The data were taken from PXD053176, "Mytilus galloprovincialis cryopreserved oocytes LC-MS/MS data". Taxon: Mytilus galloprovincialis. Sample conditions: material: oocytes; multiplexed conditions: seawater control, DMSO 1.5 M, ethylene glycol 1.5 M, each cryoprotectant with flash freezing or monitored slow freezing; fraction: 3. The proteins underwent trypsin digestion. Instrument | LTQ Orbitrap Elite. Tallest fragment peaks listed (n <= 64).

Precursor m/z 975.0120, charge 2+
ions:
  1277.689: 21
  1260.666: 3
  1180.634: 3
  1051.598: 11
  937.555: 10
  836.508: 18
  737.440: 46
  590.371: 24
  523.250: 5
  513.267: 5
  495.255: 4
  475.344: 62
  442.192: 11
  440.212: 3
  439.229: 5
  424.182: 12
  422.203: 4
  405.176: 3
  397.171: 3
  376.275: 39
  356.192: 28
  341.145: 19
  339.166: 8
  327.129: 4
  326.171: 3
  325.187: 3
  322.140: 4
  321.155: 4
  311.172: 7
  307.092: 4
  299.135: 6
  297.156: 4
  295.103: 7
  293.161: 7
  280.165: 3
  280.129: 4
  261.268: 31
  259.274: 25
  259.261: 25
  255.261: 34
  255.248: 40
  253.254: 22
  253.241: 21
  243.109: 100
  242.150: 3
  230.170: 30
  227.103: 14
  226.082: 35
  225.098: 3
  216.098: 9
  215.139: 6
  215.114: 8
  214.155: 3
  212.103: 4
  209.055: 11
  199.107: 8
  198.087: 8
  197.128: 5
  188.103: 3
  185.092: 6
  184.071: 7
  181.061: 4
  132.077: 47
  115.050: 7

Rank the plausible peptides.
NQLTTNPENTVFDVK(tmt)
Match probability: 99%
Other possibilities: none in contention

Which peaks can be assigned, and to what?
188.103 = internal-TN-CO, 197.128 = internal-LT-H2O, 198.087 = internal-TN-H2O, 199.107 = internal-PE-CO, 212.103 = internal-NP, 214.155 = internal-QL-CO, 215.114 = a2, 215.139 = internal-LT, 216.098 = internal-TN, 225.098 = b2-H2O, 226.082 = b2-NH3, 227.103 = internal-PE, 230.170 = tag ion, 242.150 = internal-QL, 243.109 = b2, 339.166 = b3-NH3, 341.145 = internal-NPE, 356.192 = b3, 376.275 = y1, 439.229 = b4-H2O, 440.212 = b4-NH3, 442.192 = internal-TNPE, 475.344 = y2, 590.371 = y3, 737.440 = y4, 836.508 = y5, 937.555 = y6, 1051.598 = y7, 1180.634 = y8, 1260.666 = y9-NH3, 1277.689 = y9

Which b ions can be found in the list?
b2 and b3.

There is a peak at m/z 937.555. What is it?
Ion: y6. m/z: 937.555. Corresponds to the last 6 residues (TVFDVK), charge 1+.

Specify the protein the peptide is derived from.
Endoplasmic reticulum chaperone BIP (MGAL_10B043700, A0A8B6DZ82), residues 133 to 147; number of other genes with the same peptide: 1.

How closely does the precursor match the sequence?
Theoretical m/z 975.0125; mass error -0.5 ppm.